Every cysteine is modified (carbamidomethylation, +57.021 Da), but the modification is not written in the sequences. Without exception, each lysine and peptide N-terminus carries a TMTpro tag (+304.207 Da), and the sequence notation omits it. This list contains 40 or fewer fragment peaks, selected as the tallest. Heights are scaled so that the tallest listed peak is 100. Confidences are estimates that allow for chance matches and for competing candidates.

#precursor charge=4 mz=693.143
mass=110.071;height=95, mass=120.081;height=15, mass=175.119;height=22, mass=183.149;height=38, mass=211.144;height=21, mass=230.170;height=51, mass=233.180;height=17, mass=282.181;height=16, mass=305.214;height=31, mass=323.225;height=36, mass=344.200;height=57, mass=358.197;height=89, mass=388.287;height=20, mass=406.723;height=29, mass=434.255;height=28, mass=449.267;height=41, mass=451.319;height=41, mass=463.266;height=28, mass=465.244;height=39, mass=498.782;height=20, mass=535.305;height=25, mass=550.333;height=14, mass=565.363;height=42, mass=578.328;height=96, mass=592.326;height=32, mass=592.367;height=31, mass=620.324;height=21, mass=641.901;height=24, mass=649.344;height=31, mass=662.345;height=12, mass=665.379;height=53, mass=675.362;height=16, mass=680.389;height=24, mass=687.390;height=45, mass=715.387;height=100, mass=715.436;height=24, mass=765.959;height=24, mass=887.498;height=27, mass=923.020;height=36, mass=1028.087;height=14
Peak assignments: y(1) +K 451.32, y(2) +N 565.36, y(3) +D 680.39, y(5)++ +AK 592.37, y(6)++ +V 641.90, y(7)++ +F 715.44, y(8)++ +T 765.96, y(10)++ +NE 887.50, y(11)++ +A 923.02, y(13)++ +PL 1028.09, b(1) +C 465.24, b(2) +L 578.33, b(3) +H 715.39, b(3)++ 358.20, b(4)++ +P 406.72, b(5)++ +L 463.27, b(6)++ +A 498.78, b(8)++ +NE 620.32, a(2) 550.33, a(3) 687.39, internal PL-CO 183.15, internal PL 211.14, internal PLA 282.18, imm. H 110.07, imm. F 120.08, whole tag 305.21
Proposed peptide: CLHPLANETFVAKDNK
ID confidence: 99%
Mods: only the fixed ones | Chemical formula: C105[13C]21H204N26[15N]6O34S | Monoisotopic mass: 2768.5465 Da | Matched intensity: 69% | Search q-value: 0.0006 | Protein match: Four and a half LIM domains protein 1 (FHL1, Q13642) | Organism: Homo sapiens | Measured neutral mass: 2768.543 Da | Order not shown by the fragments: N7-E8, A12-K13

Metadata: The biological source of the sample is Homo sapiens. The enzyme used for digestion was trypsin. Instrument: Orbitrap Exploris 480, HCD.